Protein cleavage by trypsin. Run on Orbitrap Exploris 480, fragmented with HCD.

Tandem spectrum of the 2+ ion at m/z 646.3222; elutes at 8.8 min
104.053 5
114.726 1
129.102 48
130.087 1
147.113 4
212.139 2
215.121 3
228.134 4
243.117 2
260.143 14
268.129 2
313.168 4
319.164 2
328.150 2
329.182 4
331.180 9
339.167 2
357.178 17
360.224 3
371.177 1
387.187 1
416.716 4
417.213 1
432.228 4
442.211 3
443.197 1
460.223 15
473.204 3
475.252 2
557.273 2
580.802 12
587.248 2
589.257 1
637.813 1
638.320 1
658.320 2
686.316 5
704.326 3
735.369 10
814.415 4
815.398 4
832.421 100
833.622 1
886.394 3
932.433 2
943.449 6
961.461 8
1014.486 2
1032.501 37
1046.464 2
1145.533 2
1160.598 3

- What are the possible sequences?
    MKAEPPYDNVK (confident, 99%)

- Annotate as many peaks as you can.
  Imm-M = 104.053, y1-18 = 129.102, y1-17 = 130.087, y1 = 147.113, b2-17 = 243.117, b2 = 260.143, b3-18 = 313.168, internal-KAE = 329.182, b3 = 331.180, y3 = 360.224, y7^2 = 416.716, a4 = 432.228, b4-18 = 442.211, b4-17 = 443.197, b4 = 460.223, internal-PPYD = 473.204, y4 = 475.252, b5 = 557.273, y10^2 = 580.802, internal-PPYDN = 587.248, precursor-17^2 = 637.813, y5 = 638.320, internal-PPYDNV = 686.316, y6 = 735.369, y7-18 = 814.415, y7-17 = 815.398, y7 = 832.421, y8-18 = 943.449, y8 = 961.461, y9-18 = 1014.486, y9 = 1032.501, b9 = 1046.464, b10 = 1145.533, y10 = 1160.598

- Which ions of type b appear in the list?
  b2, b3, b4, b5, b9 and b10.

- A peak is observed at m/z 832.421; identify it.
  The ion y7 gives the peak at m/z 832.421; it corresponds to the last 7 residues (PPYDNVK), charge 1+.

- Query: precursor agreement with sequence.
  Computed m/z 646.3212, giving +1.6 ppm error.